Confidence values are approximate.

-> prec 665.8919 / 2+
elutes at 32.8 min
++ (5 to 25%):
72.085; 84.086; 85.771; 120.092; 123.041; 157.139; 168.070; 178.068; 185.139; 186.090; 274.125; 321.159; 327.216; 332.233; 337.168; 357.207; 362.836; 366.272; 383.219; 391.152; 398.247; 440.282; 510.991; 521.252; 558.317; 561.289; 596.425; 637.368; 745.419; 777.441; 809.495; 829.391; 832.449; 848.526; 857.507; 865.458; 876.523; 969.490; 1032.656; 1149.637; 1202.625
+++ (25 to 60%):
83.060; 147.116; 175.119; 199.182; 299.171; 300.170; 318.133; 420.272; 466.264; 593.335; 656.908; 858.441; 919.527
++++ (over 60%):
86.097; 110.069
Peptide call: QGLIAALAAIAYR - secure, 99%
Modified residues: none; Chemical formula: C61H103N17O16; Calculated mass: 1329.7769 Da; Mass error: -5.7 ppm; Explained intensity: 36%; Cleavages seen: 8 of 12; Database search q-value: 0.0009
Ions assigned: 86.097 is immonium L/I, 919.527 is y9, 175.119 is y1, 593.335 is y5, 299.171 is b3, 656.908 is parent-H2O++, 466.264 is b5-NH3, 777.441 is y7, 848.526 is y8, 321.159 is y2-NH3, 809.495 is b9, 1032.656 is y10, 168.070 is b2-H2O, 186.090 is b2

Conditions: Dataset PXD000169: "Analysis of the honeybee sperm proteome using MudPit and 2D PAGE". This sample is of Apis mellifera origin. The sample: material: sperm; time: adult male, 2-3 weeks after emergence; method: MudPIT, strong cation exchange then C18, Agilent QTOF. Digested with trypsin.